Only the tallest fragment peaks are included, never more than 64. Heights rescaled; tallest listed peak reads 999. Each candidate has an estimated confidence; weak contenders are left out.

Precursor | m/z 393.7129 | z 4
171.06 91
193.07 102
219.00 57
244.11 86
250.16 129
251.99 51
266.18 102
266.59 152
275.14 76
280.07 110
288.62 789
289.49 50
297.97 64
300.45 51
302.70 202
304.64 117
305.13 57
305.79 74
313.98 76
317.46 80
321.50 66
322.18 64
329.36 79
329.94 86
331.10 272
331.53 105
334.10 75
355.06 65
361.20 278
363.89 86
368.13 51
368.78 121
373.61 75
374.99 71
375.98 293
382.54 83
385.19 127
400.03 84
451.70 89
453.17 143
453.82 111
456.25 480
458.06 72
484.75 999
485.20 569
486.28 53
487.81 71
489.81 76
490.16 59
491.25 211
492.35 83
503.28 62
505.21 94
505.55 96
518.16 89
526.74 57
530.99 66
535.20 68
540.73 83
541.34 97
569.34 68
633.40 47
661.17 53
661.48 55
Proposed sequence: [+57.0215]-YRNIGISAHIDAGK, probability 0.70 or none of these, probability 0.30
Neutral mass: 1570.822 Da
Marked peaks:
171.06 91 unassigned
193.07 102 a1
219.00 57 unassigned
244.11 86 unassigned
250.16 129 unassigned
251.99 51 unassigned
266.18 102 unassigned
266.59 152 unassigned
275.14 76 y3
280.07 110 unassigned
288.62 789 unassigned
289.49 50 unassigned
297.97 64 unassigned
300.45 51 unassigned
302.70 202 b4^2+
304.64 117 unassigned
305.13 57 unassigned
305.79 74 unassigned
313.98 76 unassigned
317.46 80 unassigned
321.50 66 unassigned
322.18 64 unassigned
329.36 79 unassigned
329.94 86 unassigned
331.10 272 unassigned
331.53 105 unassigned
334.10 75 unassigned
355.06 65 unassigned
361.20 278 unassigned
363.89 86 unassigned
368.13 51 unassigned
368.78 121 unassigned
373.61 75 unassigned
374.99 71 unassigned
375.98 293 unassigned
382.54 83 unassigned
385.19 127 unassigned
400.03 84 y8^2+
451.70 89 unassigned
453.17 143 unassigned
453.82 111 unassigned
456.25 480 y9^2+
458.06 72 unassigned
484.75 999 y10^2+
485.20 569 unassigned
486.28 53 unassigned
487.81 71 unassigned
489.81 76 unassigned
490.16 59 unassigned
491.25 211 b3
492.35 83 b3 isotope
503.28 62 y5
505.21 94 unassigned
505.55 96 unassigned
518.16 89 unassigned
526.74 57 unassigned
530.99 66 unassigned
535.20 68 unassigned
540.73 83 unassigned
541.34 97 y11^2+
569.34 68 unassigned
633.40 47 unassigned
661.17 53 unassigned
661.48 55 b5

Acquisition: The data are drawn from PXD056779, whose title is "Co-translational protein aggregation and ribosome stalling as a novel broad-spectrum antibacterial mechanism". Species: Escherichia coli. Sample details: material: cells. Proteolysis: trypsin. The mass spectrometer was LTQ Orbitrap Elite. Fragment tolerance: 0.5 m/z.